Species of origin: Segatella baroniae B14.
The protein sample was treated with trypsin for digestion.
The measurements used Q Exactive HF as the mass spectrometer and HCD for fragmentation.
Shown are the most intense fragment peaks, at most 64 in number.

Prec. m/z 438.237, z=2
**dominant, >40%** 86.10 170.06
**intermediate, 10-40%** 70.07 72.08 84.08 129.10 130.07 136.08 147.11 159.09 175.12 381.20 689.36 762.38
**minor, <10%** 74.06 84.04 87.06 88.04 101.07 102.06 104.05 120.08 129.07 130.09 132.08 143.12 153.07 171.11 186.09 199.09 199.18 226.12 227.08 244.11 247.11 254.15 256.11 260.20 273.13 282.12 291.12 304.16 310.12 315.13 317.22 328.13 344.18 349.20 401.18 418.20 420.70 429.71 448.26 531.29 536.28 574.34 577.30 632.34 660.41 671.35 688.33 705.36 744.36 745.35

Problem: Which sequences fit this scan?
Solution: LGQEMGIK
Match confidence: firm
Lower-ranked matches: none found

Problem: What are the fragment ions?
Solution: 147.11 [y1] | 260.20 [y2] | 317.22 [y3] | 448.26 [y4] | 577.30 [y5] | 705.36 [y6] | 762.38 [y7] | 171.11 [b2] | 129.10 [y1-H2O] | 130.09 [y1-NH3] | 688.33 [y6-NH3] | 344.18 [y6-H2O²⁺] | 744.36 [y7-H2O] | 745.35 [y7-NH3] | 143.12 [a2] | 315.13 [int. GQE] | 84.04 [immonium E-H2O] | 84.08 [immonium K-NH3] | 86.10 [immonium L/I] | 101.07 [immonium Q] | 102.06 [immonium E] | 104.05 [immonium M]